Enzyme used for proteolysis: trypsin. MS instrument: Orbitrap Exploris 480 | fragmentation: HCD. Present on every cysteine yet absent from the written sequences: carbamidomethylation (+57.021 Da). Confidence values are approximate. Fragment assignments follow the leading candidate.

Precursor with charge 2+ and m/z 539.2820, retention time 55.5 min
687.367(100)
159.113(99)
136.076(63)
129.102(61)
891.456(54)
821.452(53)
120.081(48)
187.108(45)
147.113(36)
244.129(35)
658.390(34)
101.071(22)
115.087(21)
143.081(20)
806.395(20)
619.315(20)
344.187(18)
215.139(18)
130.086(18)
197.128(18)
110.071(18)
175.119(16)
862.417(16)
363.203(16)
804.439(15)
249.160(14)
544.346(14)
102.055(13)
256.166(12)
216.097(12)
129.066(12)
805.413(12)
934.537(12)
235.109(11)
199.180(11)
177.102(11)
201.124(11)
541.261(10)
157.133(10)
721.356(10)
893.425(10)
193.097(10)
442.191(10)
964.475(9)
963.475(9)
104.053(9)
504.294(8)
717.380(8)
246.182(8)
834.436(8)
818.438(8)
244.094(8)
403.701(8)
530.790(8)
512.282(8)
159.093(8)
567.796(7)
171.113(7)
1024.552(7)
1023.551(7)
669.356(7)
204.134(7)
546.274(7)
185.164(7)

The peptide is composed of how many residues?
Residue count: 11.

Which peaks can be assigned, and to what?
147.113 = y1+ | 246.182 = y2+ | 687.367 = y7+ | 344.187 = y7++ | 834.436 = y8+ | 891.456 = y9+ | 187.108 = b2+ | 244.129 = b3+ | 129.102 = y1-H2O+ | 130.086 = y1-NH3+ | 669.356 = y7-H2O+ | 159.113 = a2+ | 442.191 = int(PGTDA) | 541.261 = int(PGTDAV) | 120.081 = immonium F

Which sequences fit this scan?
- SVGFPGTDAVK [0.99]
Another precursor seems to contribute: AAIYNGLQVK, charge 2, m/z 538.81; its peaks: 143.081 = b2+ | 256.166 = b3+ | 544.346 = y5+ | 658.390 = y6+ | 821.452 = y7+ | 934.537 = y8+